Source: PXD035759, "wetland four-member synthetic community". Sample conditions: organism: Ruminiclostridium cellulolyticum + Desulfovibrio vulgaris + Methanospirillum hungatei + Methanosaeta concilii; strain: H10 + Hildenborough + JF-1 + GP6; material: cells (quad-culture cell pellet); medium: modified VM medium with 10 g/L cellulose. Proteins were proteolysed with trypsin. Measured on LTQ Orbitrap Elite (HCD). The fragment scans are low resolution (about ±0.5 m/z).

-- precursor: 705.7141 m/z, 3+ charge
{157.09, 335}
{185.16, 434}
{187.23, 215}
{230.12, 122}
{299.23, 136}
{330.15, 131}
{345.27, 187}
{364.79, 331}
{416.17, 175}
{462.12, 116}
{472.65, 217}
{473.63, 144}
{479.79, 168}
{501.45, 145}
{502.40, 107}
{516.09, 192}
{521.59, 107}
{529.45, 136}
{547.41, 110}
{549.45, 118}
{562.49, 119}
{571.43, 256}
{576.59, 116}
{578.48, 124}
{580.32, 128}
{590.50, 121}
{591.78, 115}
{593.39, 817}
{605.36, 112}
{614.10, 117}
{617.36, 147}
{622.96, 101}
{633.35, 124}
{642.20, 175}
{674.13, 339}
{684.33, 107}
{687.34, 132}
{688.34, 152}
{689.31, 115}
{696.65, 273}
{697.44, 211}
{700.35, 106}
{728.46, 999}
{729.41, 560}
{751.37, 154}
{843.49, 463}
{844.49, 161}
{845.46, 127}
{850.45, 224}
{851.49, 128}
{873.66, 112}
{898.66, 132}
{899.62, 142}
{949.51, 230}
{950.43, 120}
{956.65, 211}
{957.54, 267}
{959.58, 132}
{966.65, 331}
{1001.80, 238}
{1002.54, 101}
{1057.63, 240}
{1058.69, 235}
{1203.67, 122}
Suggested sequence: IASVTKTNGSVTIDPGTQPTK - confident, 99%
Modified residues: none | Formula: C90H155N25O33 | Calculated monoisotopic mass: 2114.1219 Da | Share of listed intensity explained: 37% | Backbone bonds with an ion: 8 of 20 | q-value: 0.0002 | From protein: Cellulosome anchoring protein cohesin region (Ccel_0728, B8I7V0) | Protein positions: 413-433 | Protein's organism: Ruminiclostridium cellulolyticum
Peak annotations: a2+ = 157.09; b2+ = 185.16; y3+ = 345.27; y7++ = 364.79; y10++ = 529.45; b12-H2O++ = 571.43; b12++ = 580.32; y7+ = 728.46; y7+ isotope = 729.41; y8+ = 843.49; y8+ isotope = 844.49; y9+ = 956.65; b10+ = 959.58; y20++ = 1001.80; y10+ = 1057.63